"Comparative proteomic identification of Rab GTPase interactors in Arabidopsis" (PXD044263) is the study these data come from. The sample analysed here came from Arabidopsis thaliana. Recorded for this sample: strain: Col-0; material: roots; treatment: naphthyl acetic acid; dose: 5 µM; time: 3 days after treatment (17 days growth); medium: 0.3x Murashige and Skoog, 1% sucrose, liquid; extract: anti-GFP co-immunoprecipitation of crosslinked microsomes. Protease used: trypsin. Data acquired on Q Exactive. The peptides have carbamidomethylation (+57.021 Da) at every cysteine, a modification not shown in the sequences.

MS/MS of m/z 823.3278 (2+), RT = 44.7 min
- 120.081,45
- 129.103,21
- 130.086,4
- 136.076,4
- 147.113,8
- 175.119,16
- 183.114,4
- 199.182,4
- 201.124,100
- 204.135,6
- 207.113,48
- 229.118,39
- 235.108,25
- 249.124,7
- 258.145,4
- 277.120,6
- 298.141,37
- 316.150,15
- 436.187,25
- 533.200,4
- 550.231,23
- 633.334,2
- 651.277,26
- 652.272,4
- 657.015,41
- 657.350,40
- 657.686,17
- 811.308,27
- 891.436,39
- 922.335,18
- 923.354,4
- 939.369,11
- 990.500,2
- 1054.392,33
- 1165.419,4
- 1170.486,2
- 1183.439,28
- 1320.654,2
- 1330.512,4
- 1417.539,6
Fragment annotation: 120.081: imm F | 129.103: y1-H2O | 130.086: y1-NH3 | 147.113: y1 | 201.124: a2 | 207.113: int SF-CO | 229.118: b2 | 235.108: int SF | 249.124: int FE-CO | 258.145: y2-H2O | 277.120: int FE | 298.141: b3-H2O | 316.150: b3 | 436.187: y3 | 533.200: y4-NH3 | 550.231: y4 | 651.277: y5 | 811.308: y6 | 922.335: y7-NH3 | 939.369: y7 | 1054.392: y8 | 1165.419: y9-H2O | 1183.439: y9 | 1330.512: y10 | 1417.539: y11
ID: DLSFEDQCTNCEK
Certainty: very strong
Chemical formula: C65H100N18O28S2 | Intensity explained: 75% | Bonds covered: 10 of 12 | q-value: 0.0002 | Observed mass: 1644.641 Da